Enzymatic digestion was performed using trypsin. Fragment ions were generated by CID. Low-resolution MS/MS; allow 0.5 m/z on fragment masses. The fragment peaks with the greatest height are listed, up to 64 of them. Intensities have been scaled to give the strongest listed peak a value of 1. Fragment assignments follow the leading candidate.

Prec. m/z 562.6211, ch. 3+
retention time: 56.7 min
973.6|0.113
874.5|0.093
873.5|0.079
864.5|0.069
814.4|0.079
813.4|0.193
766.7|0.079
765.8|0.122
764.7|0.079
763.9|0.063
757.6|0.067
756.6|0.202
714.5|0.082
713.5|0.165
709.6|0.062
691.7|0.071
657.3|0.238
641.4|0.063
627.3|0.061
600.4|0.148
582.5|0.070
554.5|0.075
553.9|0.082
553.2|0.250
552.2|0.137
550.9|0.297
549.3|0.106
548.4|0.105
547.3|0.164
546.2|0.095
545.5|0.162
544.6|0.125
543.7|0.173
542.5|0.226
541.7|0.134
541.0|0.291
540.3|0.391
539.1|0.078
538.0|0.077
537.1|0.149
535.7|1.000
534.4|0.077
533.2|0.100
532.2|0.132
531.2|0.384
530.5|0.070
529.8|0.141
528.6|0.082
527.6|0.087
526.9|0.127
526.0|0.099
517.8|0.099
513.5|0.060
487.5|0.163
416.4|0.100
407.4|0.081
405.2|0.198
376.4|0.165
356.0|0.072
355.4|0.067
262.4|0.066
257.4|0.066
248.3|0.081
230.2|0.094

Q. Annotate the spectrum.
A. 405.2 (y3) | 407.4 (y7(2+)) | 416.4 (b2) | 487.5 (y8(2+)) | 513.5 (b3) | 542.5 (y4) | 582.5 (b4-18) | 600.4 (b4) | 641.4 (b10(2+)) | 657.3 (y5) | 713.5 (b5) | 714.5 (b5 13C) | 756.6 (b12(2+) or y6) | 813.4 (y7) | 814.4 (y7 13C) | 873.5 (b6) | 973.6 (y8)

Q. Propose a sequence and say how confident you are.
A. [TMT6plex]-SVPSLC[Carbamidomethyl]GVDHTER, 99%

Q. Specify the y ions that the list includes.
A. y3, y4, y5, y7 and y8.

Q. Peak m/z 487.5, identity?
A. Ion y8(2+) is the peak at m/z 487.5: the last 8 residues (CGVDHTER), charge 2+.

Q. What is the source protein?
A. Protein kinase C gamma type (Prkcg, P63318), residues 145 to 157.